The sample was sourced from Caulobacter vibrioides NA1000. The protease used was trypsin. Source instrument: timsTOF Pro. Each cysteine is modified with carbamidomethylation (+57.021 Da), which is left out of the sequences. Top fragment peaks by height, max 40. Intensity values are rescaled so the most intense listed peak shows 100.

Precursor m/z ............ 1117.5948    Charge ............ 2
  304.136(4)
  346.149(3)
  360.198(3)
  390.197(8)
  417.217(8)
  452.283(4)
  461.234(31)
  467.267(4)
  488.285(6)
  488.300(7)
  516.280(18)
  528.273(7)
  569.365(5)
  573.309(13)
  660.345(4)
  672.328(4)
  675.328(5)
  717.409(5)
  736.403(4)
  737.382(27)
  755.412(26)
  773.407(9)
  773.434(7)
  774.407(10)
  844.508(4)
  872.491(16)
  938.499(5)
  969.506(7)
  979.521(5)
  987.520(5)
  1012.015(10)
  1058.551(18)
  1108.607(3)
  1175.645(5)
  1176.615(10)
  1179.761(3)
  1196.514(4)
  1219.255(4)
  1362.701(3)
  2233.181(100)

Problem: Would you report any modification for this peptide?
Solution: Yes (oxidation on M3 and deamidation on N20).

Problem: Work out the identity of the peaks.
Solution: 390.20 [y4], 461.23 [y5], 737.38 [y7], 1176.62 [y12], 1362.70 [y14], 360.20 [b3], 417.22 [b4], 516.28 [b5], 573.31 [b6], 660.35 [b7], 773.43 [b8], 872.49 [b9], 987.52 [b10], 1058.55 [b11], 755.41 [b8-H2O], 969.51 [b10-H2O], 1108.61 [precursor-H2O²⁺]

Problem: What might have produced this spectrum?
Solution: VIM[Oxidation]GVGSIVDAPTAGIYIAN[Deamidated]GAK (fairly high, 90%)